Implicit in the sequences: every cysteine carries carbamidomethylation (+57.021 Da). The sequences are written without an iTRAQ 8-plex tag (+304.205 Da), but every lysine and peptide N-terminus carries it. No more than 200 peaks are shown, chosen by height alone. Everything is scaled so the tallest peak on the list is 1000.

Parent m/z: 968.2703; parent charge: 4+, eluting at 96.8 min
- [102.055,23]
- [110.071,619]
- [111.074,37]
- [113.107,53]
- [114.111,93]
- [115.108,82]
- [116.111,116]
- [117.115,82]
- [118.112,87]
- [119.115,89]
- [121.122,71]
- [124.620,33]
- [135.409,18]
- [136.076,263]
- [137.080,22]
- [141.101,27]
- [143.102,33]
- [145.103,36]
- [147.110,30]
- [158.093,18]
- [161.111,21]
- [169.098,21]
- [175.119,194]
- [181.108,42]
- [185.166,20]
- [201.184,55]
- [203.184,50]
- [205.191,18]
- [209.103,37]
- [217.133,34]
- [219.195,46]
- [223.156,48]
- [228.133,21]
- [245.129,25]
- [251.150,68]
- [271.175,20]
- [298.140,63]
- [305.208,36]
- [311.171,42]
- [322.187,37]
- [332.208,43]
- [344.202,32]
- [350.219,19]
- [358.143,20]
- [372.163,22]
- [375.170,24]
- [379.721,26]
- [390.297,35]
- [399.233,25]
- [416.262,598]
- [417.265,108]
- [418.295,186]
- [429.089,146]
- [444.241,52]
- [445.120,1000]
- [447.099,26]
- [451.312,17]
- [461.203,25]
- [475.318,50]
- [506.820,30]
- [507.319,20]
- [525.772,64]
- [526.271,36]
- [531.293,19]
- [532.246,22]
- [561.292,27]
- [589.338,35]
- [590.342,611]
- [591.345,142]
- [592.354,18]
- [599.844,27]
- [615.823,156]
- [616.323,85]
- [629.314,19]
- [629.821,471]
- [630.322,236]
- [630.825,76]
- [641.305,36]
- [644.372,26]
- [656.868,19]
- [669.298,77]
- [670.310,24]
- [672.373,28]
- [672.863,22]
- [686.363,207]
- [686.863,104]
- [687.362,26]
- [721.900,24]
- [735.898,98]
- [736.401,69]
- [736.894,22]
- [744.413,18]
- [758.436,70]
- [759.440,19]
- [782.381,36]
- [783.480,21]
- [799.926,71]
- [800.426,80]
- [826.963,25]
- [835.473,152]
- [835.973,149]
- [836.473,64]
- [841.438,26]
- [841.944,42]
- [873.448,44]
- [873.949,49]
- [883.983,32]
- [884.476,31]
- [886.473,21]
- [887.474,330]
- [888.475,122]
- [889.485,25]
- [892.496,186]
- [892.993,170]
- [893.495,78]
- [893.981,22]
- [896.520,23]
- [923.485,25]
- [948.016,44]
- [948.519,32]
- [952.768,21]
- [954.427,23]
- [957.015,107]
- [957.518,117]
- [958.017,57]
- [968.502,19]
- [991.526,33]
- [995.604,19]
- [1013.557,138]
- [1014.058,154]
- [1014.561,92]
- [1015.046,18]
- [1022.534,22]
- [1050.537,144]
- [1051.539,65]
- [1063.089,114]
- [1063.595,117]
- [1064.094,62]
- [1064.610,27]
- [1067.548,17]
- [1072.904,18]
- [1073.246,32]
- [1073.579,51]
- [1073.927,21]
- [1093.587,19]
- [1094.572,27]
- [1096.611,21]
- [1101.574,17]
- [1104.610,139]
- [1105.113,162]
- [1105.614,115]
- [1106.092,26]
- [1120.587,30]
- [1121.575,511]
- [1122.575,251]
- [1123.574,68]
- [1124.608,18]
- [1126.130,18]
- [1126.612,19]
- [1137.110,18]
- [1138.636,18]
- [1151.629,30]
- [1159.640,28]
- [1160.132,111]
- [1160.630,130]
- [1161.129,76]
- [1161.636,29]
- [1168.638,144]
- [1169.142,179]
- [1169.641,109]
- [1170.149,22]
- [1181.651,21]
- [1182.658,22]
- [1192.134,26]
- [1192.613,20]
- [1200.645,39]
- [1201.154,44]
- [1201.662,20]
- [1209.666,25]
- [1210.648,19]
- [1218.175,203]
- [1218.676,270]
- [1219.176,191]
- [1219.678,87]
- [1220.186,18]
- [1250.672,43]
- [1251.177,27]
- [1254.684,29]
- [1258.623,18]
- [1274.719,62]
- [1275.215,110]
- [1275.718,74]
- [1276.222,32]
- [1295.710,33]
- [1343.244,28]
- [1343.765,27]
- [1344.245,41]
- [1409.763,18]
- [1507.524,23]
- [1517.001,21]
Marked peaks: 102.055 Imm-E, 110.071 Imm-H, 111.074 Imm-H isotope, 113.107 reporter ion, 114.111 reporter ion, 115.108 reporter ion, 116.111 reporter ion, 117.115 reporter ion, 118.112 reporter ion, 119.115 reporter ion, 121.122 reporter ion, 136.076 Imm-Y, 137.080 Imm-Y isotope, 141.101 int. PA-CO, 158.093 y1-NH3, 169.098 int. PA, 175.119 y1, 181.108 int. AH-CO, 209.103 int. AH, 217.133 int. PF-CO, 223.156 int. HL-CO, 228.133 int. VQ, 245.129 int. PF, 251.150 int. HL, 271.175 y2-NH3, 298.140 int. PAE, 305.208 intact tag, 322.187 int. AHL, 350.219 int. HLV, 372.163 int. YAH, 375.170 int. VQM(ox), 390.297 a1, 399.233 y4-NH3, 416.262 y4, 417.265 y4 isotope, 418.295 b1, 461.203 int. PAEY, 475.318 b2, 506.820 y9++, 507.319 y9++ isotope, 531.293 y5, 532.246 int. PAEYA, 590.342 b3, 591.345 b3 isotope, 592.354 b3 2nd isotope, 599.844 y11++, 629.821 b9++, 630.322 b9++ isotope, 630.825 b9++ 2nd isotope, 644.372 y6, 656.868 y12++, 669.298 int. PAEYAH, 670.310 int. PAEYAH isotope, 686.363 b10++, 686.863 b10++ isotope, 687.362 b10++ 2nd isotope, 735.898 b11++, 736.401 b11++ isotope, 736.894 b11++ 2nd isotope, 758.436 b5, 759.440 b5 isotope, 799.926 b12++, 800.426 b12++ isotope, 826.963 y15-NH3++, 835.473 y15++, 835.973 y15++ isotope, 836.473 y15++ 2nd isotope, 873.448 b13++, 873.949 b13++ isotope, 883.983 y16-NH3++, 884.476 y16-NH3++ isotope, 887.474 b6, 888.475 b6 isotope, 889.485 b6 2nd isotope, 892.496 y16++, 892.993 y16++ isotope, 893.495 y16++ 2nd isotope, 896.520 y8-NH3, 948.016 y17-H2O++, 948.519 y17-H2O++ isotope, 957.015 y17++, 957.518 y17++ isotope, 958.017 y17++ 2nd isotope, 995.604 y9-NH3, 1013.557 y18++, 1014.058 y18++ isotope, 1014.561 y18++ 2nd isotope, 1015.046 y18++ 3rd isotope, 1022.534 a7, 1050.537 b7, 1051.539 b7 isotope, 1063.089 y19++, 1063.595 y19++ isotope, 1064.094 y19++ 2nd isotope, 1064.610 y19++ 3rd isotope, 1093.587 a8, 1121.575 b8, 1122.575 b8 isotope, 1123.574 b8 2nd isotope, 1168.638 y21-CH4SO++, 1169.142 y21-CH4SO++ isotope, 1169.641 y21-CH4SO++ 2nd isotope, 1170.149 y21-CH4SO++ 3rd isotope, 1181.651 y11-NH3, 1182.658 y11-NH3 isotope, 1192.134 y21-NH3++, 1200.645 y21++, 1201.154 y21++ isotope, 1201.662 y21++ 2nd isotope, 1258.623 b9, 1295.710 y12-NH3
Candidates: {"LGDPAEYAHLVQM(ox)VIENPFLNGEVIRLDGAIR": 0.99}
Modifications: oxidation on M13
Error: +1.8 ppm
Matched intensity: 67%
From protein: 3-hydroxyacyl-CoA dehydrogenase type-2 (Hsd17b10, O70351)
Stretches of unproven order: P4-A5, P18-L20, G22-E23, V24-R26, G29-I31

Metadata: Organism of origin: Rattus rattus. Recorded for this sample: material: INS-1E insulinoma cells; strain: INS-1E. Proteins were digested with trypsin. Which instrument and fragmentation? LTQ Orbitrap Velos and HCD.